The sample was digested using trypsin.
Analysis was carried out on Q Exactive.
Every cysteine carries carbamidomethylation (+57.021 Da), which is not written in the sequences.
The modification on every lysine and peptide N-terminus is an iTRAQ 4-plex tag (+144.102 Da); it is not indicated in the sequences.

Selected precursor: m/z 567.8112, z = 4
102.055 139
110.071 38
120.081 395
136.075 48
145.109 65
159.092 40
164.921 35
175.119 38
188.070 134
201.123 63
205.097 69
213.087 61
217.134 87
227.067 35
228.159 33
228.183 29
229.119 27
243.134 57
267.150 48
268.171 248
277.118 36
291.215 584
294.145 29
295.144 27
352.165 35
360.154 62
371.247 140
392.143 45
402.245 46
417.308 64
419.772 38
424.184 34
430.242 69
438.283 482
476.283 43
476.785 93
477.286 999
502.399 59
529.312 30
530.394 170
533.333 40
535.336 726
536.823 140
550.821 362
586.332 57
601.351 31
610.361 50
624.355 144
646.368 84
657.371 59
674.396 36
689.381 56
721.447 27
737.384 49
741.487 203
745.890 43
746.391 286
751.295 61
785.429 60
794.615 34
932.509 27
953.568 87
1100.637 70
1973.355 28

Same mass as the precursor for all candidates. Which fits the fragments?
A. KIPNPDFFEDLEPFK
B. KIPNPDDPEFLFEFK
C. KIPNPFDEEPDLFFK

A - KIPNPDFFEDLEPFK. How many b and y ions match? 15 for A, 9 for B and 9 for C.

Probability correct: 99%
Assignments: {"291.215": "y1", "438.283": "y2", "535.336": "y3", "268.171": "y3++", "417.308": "b1", "530.394": "b2", "741.487": "b4", "371.247": "b4++", "419.772": "b5++", "953.568": "b6", "477.286": "b6++", "1100.637": "b7", "550.821": "b7++", "624.355": "b8++", "746.391": "b10++", "646.368": "y4-H2O", "737.384": "b10-H2O++", "502.399": "a2", "201.123": "DL-CO internal", "213.087": "PD internal", "229.119": "DL internal", "243.134": "LE internal", "267.150": "FF-CO internal", "277.118": "FE internal", "295.144": "FF internal", "360.154": "PDF internal", "392.143": "FED internal", "424.184": "FFE internal", "751.295": "PDFFED internal", "102.055": "imm(E)", "120.081": "imm(F)", "145.109": "intact tag"}